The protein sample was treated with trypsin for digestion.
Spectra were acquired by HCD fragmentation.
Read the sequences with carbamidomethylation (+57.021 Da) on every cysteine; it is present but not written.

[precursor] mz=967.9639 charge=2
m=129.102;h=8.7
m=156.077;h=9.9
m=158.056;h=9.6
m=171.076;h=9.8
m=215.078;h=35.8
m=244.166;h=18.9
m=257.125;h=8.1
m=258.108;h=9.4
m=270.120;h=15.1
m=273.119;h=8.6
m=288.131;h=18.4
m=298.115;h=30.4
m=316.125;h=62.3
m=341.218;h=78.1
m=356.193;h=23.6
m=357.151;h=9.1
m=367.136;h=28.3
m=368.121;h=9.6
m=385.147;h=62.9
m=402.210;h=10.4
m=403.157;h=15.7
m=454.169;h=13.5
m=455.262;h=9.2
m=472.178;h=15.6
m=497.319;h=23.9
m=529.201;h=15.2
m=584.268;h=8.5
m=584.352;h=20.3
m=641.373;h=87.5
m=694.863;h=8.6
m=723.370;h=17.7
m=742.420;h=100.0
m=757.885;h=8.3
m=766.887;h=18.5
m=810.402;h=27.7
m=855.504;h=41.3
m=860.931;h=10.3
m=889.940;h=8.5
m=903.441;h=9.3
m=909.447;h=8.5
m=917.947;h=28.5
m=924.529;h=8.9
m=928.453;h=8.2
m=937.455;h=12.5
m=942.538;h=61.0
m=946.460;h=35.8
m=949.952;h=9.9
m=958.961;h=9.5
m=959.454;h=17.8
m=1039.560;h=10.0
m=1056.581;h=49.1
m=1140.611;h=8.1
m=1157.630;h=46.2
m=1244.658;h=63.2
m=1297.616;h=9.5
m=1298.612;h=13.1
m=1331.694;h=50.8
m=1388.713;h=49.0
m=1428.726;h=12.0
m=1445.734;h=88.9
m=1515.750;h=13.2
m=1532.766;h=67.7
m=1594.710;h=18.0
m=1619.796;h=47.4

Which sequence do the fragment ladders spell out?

The precursor's neutral mass is 1933.913 Da, given m/z 967.9639 and charge 2+.

Here is the y series, read from the C-terminus and starting from water plus a proton (19.018):
y2 244.166: +225.148 = tentatively K + P, order unknown
y3 341.218: +97.052 = P
y4 497.319: +156.101 = R
y5 584.352: +87.033 = S
y6 641.373: +57.021 = G
y7 742.420: +101.047 = T
y8 855.504: +113.084 = L/I
y9 942.538: +87.034 = S
y10 1056.581: +114.043 = N
y11 1157.630: +101.049 = T
y12 1244.658: +87.028 = S
y13 1331.694: +87.036 = S
y14 1388.713: +57.019 = G
y15 1445.734: +57.021 = G
y16 1532.766: +87.032 = S
y17 1619.796: +87.030 = S
Final y -> MH+: 315.12 = tentatively E + W, order unknown

b series read N-terminus first; origin at a proton (1.007):
b? 158.056: +157.049 = residues not identified by this step
b? 215.078: +57.022 = G
b? 316.125: +101.047 = T
b? 403.157: +87.032 = S
b? 1594.710: +1191.553 = residues not identified by this step
Between the last b ion and the whole peptide (MH+ - H2O): 322.20 = residues not identified by this step

The steps fix <gap 157.049>GTSSGGSSTNSLTGSRP<gap 225.148>, where a mass stands for residues that they leave open. Leu and Ile weigh the same, so both are written L.

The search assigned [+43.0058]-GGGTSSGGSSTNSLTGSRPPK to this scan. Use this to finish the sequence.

157.049 Da is [+43.0058]-GG, whose residues add up to 157.049.
225.148 Da is PK, whose residues add up to 225.148.
Calculated mass 1933.909 Da; observed 1933.913 Da.

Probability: 99%
Ion assignments: 244.17 y2+ | 341.22 y3+ | 497.32 y4+ | 584.35 y5+ | 641.37 y6+ | 742.42 y7+ | 855.50 y8+ | 942.54 y9+ | 1056.58 y10+ | 1157.63 y11+ | 1244.66 y12+ | 1331.69 y13+ | 1388.71 y14+ | 694.86 y14++ | 1445.73 y15+ | 723.37 y15++ | 1532.77 y16+ | 766.89 y16++ | 1619.80 y17+ | 810.40 y17++ | 860.93 y18++ | 917.95 y20++ | 158.06 b2+ | 215.08 b3+ | 316.13 b4+ | 403.16 b5+ | 1594.71 b18+ | 129.10 y1-H2O+ | 924.53 y9-H2O+ | 1039.56 y10-NH3+ | 1140.61 y11-NH3+ | 1515.75 y16-NH3+ | 757.89 y16-H2O++ | 298.12 b4-H2O+ | 385.15 b5-H2O+ | 472.18 b6-H2O+ | 529.20 b7-H2O+ | 288.13 a4+ | 958.96 precursor-H2O++ | 959.45 precursor-NH3++ | 402.21 internal TGSR